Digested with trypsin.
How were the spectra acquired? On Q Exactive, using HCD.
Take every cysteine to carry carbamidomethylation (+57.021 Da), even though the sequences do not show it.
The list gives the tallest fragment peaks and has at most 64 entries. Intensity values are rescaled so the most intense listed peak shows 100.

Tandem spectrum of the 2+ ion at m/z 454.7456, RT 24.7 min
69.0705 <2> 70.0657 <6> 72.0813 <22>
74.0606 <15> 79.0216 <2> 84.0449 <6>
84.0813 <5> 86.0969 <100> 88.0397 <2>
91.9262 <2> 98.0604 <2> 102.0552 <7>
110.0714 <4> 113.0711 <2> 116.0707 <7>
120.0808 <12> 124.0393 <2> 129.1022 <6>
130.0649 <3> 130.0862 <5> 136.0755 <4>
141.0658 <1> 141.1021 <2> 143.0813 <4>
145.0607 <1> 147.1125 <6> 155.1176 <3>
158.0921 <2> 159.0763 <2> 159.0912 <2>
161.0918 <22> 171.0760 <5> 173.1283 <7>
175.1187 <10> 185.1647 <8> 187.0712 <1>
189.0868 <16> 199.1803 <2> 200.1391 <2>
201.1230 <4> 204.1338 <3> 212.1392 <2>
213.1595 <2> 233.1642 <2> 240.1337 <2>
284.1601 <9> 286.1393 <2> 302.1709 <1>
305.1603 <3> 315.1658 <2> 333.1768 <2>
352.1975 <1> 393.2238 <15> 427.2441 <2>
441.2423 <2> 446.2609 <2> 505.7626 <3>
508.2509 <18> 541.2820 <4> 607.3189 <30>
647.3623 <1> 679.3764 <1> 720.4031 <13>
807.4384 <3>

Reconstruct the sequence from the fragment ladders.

Precursor at m/z 454.7456 and 2+, hence neutral mass 907.477 Da.

Reading the y ions from the C-terminus, with water plus a proton (19.018) as the start:
y1 175.1187: +156.1009 = R
y3 393.2238: +218.1051 = tentatively A + F, order unknown
y4 508.2509: +115.0271 = D
y5 607.3189: +99.0680 = V
y6 720.4031: +113.0842 = L/I
y7 807.4384: +87.0353 = S
MH+ minus the last y ion: 101.05 = T

b series | from N-terminus | start H+ (1.007):
b2 189.0868: +188.0795 = tentatively G + M, or S + T, order unknown
b3 302.1709: +113.0841 = L/I

From these steps alone: TSLVD[gap 218.1051]R. Read L as L or I.

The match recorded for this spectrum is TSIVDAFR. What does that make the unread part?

The gap of 218.1051 is AF, calculated 218.106.
Calculated mass 907.476 Da; observed 907.477 Da.

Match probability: 99%
Matched peaks: y1 at 175.1187; y3 at 393.2238; y4 at 508.2509; y5 at 607.3189; y6 at 720.4031; y7 at 807.4384; b2 at 189.0868; b3 at 302.1709; y1-NH3 at 158.0921; y2-NH3 at 305.1603; b2-H2O at 171.0760; b3-H2O at 284.1601; a1 at 74.0606; a2 at 161.0918; DA-CO internal at 159.0763; SI-CO internal at 173.1283; IV-CO internal at 185.1647; DA internal at 187.0712; SI internal at 201.1230; IV internal at 213.1595; VDA internal at 286.1393; immonium V at 72.0813; immonium L/I at 86.0969; immonium D at 88.0397; immonium F at 120.0808